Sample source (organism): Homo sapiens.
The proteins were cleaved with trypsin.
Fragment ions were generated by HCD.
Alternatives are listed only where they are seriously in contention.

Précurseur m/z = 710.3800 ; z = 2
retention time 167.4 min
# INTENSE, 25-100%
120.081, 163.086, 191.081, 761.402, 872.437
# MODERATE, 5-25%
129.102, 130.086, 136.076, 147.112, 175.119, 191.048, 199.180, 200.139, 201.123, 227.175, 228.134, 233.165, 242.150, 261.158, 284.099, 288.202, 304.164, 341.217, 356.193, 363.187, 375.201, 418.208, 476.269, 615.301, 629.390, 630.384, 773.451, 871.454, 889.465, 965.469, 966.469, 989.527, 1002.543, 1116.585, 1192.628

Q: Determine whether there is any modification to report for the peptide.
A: Yes, the peptide has carbamylation on the N-terminus.

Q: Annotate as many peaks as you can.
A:
F immonium: 120.081
y_1-H2O: 129.102
y_1-NH3: 130.086
y_1: 147.112
a_1: 163.086
b_1: 191.081
internal IN-CO: 200.139
internal IN: 228.134
internal LQ: 242.150
b_2: 304.164
internal INL: 341.217
internal NLQ: 356.193
y_3: 363.187
b_3: 418.208
y_4: 476.269
internal PSTLTD: 615.301
y_7: 761.402
y_8-H2O: 871.454
y_8-NH3: 872.437
y_8: 889.465
y_9: 1002.543
y_10: 1116.585

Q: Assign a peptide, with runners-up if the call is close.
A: (+43.01)-FINLQPSTLTDK
ID confidence: fairly confident, 90%

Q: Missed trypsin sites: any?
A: Zero missed sites.